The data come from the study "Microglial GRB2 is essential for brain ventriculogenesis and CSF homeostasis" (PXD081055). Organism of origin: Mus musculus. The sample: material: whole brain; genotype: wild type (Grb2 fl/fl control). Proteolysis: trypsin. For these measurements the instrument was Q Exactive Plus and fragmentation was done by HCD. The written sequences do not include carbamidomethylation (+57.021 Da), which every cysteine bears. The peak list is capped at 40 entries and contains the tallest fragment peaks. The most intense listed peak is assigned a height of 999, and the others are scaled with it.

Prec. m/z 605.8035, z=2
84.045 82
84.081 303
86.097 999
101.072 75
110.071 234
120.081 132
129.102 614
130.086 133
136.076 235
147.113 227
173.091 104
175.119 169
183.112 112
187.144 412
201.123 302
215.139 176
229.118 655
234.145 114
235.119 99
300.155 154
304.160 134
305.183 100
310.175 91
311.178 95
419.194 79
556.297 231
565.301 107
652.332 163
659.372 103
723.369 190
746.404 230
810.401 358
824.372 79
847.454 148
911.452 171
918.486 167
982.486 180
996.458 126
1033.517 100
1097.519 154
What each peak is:
147.113 → y1 +K
234.145 → y2 +S
305.183 → y3 +A
565.301 → y5 +M[Oxidation]L
652.332 → y6 +S
723.369 → y7 +A
810.401 → y8 +S
911.452 → y9 +T
982.486 → y10 +A
1097.519 → y11 +D
229.118 → b2 +ID
300.155 → b3 +A
129.102 → y1-H2O
130.086 → y1-NH3
659.372 → y7-CH4SO
746.404 → y8-CH4SO
847.454 → y9-CH4SO
918.486 → y10-CH4SO
1033.517 → y11-CH4SO
201.123 → a2
173.091 → AT internal
419.194 → ASM[Oxidation]L internal
84.081 → imm(K-NH3)
86.097 → imm(L/I)
Call: IDATSASM[Oxidation]LASK
Confidence in the match: 99%
Formula: C49H87N13O20S
Theoretical neutral mass: 1209.5911 Da
Precursor mass error: +1.1 ppm
From protein: Protein disulfide-isomerase A4 (Pdia4, P08003)
Order taken from the database: M8-L9